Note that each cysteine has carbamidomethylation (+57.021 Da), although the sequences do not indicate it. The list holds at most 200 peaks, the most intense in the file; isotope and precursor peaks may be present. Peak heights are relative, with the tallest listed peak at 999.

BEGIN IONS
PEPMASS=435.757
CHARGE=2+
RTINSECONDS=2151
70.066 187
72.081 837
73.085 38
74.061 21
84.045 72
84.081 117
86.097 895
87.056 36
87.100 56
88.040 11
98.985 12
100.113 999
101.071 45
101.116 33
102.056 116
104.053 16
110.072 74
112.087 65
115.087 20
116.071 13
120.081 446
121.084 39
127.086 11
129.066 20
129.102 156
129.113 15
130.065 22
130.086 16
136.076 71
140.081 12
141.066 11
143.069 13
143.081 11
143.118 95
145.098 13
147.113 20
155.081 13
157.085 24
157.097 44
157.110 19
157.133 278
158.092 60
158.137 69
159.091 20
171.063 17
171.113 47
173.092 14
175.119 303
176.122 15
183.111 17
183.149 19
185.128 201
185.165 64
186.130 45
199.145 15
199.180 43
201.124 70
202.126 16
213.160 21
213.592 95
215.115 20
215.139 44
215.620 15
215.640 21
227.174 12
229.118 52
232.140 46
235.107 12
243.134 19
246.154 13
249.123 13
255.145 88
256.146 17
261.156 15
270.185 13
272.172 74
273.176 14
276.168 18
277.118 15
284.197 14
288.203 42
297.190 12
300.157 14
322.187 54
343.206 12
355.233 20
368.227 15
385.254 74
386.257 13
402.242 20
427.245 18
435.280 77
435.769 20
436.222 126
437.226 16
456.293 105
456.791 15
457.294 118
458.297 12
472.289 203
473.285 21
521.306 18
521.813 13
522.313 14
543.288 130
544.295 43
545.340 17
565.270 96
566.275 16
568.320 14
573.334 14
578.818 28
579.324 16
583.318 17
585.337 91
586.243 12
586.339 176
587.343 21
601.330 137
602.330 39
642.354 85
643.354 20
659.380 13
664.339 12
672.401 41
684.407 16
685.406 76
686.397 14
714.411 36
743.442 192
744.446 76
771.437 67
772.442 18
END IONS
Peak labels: 175.119 = y1 +R, 288.203 = y2 +L, 385.254 = y3 +P, 472.289 = y4 +S, 601.330 = y5 +E, 714.411 = y6 +L, 771.437 = y7 +G, 157.097 = b2 +VG, 270.185 = b3 +L, 583.318 = b6 +ESP, 157.110 = y1-H2O, 158.092 = y1-NH3, 368.227 = y3-NH3, 129.102 = a2, 427.245 = parent-NH3++, 300.157 = internal GLE, 70.066 = imm. P, 72.081 = imm. V, 84.045 = imm. E-H2O, 86.097 = imm. L/I, 102.056 = imm. E, 112.087 = imm. R-NH3, 129.113 = imm. R, 73.085 = imm. V isotope, 87.100 = imm. L/I isotope, 176.122 = y1 isotope, 386.257 = y3 isotope, 602.330 = y5 isotope, 772.442 = y7 isotope
Top hit: VGLESPLR
How sure: 99%
Alternative assignments: -
Elemental formula: C38H67N11O12
Theoretical neutral mass: 869.4971 Da
Share of listed intensity explained: 39%
Cleavages seen: 7 of 7
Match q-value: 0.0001
Protein's organism: Frankia alni
Observed mass: 869.499 Da
Order not fixed by the main ion series: none
Probably co-isolated: ALVEAIPR, 2+, precursor 434.77. Ions: 185.128 = b2, 272.172 = y2, 284.197 = b3, 456.293 = y4, 585.337 = y5, 684.407 = y6

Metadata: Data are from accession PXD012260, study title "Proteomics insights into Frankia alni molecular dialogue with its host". The specimen is from Frankia alni ACN14a. The sample: strain: ACN14a. Proteins were proteolysed with trypsin. MS/MS acquired on Q Exactive.